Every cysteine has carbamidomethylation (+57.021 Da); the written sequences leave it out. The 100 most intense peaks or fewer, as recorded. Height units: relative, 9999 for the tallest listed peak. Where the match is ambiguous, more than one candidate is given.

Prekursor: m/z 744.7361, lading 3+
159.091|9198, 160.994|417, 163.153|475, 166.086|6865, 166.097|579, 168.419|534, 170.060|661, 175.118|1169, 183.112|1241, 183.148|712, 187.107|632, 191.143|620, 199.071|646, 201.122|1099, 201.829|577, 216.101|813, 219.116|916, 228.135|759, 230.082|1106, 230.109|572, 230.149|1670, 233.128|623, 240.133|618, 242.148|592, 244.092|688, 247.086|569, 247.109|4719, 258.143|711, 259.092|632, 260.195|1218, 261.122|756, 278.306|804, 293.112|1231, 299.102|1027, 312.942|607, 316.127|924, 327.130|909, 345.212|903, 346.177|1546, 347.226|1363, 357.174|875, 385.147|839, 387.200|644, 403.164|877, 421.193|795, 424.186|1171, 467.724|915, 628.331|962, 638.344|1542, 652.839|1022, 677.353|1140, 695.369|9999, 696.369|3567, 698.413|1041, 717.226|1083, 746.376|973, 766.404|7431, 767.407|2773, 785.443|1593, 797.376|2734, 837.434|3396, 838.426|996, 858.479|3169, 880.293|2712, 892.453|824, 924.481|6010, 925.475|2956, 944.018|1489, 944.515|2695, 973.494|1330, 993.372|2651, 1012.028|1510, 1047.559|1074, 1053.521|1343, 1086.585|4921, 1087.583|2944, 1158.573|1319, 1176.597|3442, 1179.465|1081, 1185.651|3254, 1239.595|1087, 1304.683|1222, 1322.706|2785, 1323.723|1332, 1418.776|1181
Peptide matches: {"VM[+15.9949]VLDAGIIKEFDSPNNLLK": "fairly confident, 90%"}
Formula: C100H166N24O31S | Precursor mass error: -0.3 ppm | Bonds covered: 8 of 19 | Measured neutral mass: 2231.186 Da
Fragment ions: 183.112 b2-CH4SO, 219.116 a2, 247.109 b2, 260.195 y2, 346.177 b3, 638.344 b7-CH4SO, 652.839 y11^2, 698.413 y6, 785.443 y7, 944.018 y17^2, 944.515 y17^2+i, 1047.559 y9, 1158.573 y10-H2O, 1176.597 y10, 1185.651 b11, 1304.683 y11

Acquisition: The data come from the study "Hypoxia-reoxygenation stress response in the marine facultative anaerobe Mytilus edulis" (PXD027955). The sample is from Mytilus edulis. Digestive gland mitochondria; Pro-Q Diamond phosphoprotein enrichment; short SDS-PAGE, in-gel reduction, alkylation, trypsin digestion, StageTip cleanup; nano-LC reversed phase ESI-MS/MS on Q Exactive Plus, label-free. Experimental condition: material: digestive gland mitochondria; extract: phosphoprotein enrichment; treatment: normoxic control. The digesting enzyme was trypsin.